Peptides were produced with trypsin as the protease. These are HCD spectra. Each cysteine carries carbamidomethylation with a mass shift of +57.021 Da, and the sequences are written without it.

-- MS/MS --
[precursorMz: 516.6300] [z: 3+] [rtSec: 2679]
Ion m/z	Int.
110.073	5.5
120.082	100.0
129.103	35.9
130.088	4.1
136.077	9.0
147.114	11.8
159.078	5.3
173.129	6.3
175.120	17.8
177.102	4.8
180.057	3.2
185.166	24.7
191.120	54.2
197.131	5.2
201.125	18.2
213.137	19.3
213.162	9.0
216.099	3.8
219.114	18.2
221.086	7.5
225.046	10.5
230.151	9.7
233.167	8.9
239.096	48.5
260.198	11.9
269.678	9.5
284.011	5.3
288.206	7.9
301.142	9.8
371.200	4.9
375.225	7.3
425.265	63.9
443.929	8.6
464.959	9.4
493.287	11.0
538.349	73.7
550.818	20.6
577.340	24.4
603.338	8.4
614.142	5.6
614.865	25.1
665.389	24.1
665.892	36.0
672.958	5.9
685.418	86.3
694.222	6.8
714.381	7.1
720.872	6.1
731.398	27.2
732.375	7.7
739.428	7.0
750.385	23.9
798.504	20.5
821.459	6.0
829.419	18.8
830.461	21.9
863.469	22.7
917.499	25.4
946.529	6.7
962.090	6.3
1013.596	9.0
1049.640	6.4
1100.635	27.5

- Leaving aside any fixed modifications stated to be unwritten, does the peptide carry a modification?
  No, there is none to report.

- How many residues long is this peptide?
  13 residues long.

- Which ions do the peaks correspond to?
  110.073 (immonium H); 120.082 (immonium F); 175.120 (y(1)); 191.120 (a(2)); 213.137 (y(3) 2+); 216.099 (internal SQ); 219.114 (b(2)); 230.151 (internal TK); 269.678 (y(4) 2+); 288.206 (y(2)); 425.265 (y(3)); 443.929 (y(11) 3+); 538.349 (y(4)); 550.818 (y(9) 2+); 614.865 (y(10) 2+); 665.389 (y(11) 2+); 665.892 (y(11) 2+ 13C); 685.418 (y(5)); 732.375 (b(7)-H2O); 750.385 (b(7)); 798.504 (y(6)); 863.469 (b(8)); 1013.596 (y(8)); 1100.635 (y(9))

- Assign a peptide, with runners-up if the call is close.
  AFTKSSQLFLHLR, probability 99%